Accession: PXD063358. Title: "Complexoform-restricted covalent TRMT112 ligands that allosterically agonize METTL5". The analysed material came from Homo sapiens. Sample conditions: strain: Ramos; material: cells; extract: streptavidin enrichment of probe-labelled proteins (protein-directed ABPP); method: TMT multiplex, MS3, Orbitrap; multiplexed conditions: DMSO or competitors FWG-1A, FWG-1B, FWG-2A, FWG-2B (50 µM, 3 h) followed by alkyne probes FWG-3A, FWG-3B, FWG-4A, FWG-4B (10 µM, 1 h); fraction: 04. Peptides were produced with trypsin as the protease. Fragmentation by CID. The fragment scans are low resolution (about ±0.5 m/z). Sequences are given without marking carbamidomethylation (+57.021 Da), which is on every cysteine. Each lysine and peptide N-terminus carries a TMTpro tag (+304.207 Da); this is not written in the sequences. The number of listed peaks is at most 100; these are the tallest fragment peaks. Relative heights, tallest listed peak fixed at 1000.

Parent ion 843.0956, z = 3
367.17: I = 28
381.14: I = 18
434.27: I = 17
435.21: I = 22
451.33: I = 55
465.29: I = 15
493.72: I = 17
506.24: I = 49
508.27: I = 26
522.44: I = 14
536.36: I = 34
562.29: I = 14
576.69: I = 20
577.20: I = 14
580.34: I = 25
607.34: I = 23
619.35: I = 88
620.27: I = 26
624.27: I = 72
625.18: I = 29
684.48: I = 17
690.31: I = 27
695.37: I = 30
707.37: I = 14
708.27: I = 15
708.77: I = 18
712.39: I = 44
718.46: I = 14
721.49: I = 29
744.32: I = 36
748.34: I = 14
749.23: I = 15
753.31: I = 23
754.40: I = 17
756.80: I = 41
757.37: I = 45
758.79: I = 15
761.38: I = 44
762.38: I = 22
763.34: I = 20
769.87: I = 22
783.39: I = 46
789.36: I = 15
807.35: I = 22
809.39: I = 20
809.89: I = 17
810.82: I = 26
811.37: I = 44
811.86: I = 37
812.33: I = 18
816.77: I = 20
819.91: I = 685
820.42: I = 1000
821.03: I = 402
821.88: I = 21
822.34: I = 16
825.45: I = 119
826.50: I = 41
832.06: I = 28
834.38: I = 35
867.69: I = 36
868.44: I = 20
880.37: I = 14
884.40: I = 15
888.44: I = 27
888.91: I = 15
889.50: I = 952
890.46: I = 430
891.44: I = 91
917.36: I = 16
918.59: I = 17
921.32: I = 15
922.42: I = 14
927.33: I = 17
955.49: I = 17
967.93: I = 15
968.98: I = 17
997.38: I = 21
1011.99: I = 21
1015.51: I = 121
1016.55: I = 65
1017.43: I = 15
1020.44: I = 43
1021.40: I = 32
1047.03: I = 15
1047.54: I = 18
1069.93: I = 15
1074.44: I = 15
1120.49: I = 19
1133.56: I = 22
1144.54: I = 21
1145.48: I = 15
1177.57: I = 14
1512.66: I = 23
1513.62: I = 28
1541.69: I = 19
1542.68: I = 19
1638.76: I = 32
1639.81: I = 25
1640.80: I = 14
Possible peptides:
* AGEQAQPPGDQEPEAVLAM[Oxidation]LR, 99%
Calculated monoisotopic mass: 2526.2709 Da | Precursor error: -2.3 ppm | Cleavages seen: 8 of 20 | Protein match: Integrator complex assembly factor BRAT1 (BRAT1, Q6PJG6) | Position in protein: 757-777 | Taxon: Homo sapiens
Matched peaks: 435.21 [y3]; 506.24 [y4]; 619.35 [y5]; 1015.51 [y9]; 508.27 [y9^2]; 1144.54 [y10]; 1638.76 [y15]; 819.91 [y15^2]; 690.31 [b4]; 761.38 [b5]; 889.50 [b6]; 1512.66 [b12]; 756.80 [b12^2]; 744.32 [b5-17]; 620.27 [y5+i]; 890.46 [b6+i]; 1016.55 [y9+i]; 1145.48 [y10+i]; 1639.81 [y15+i]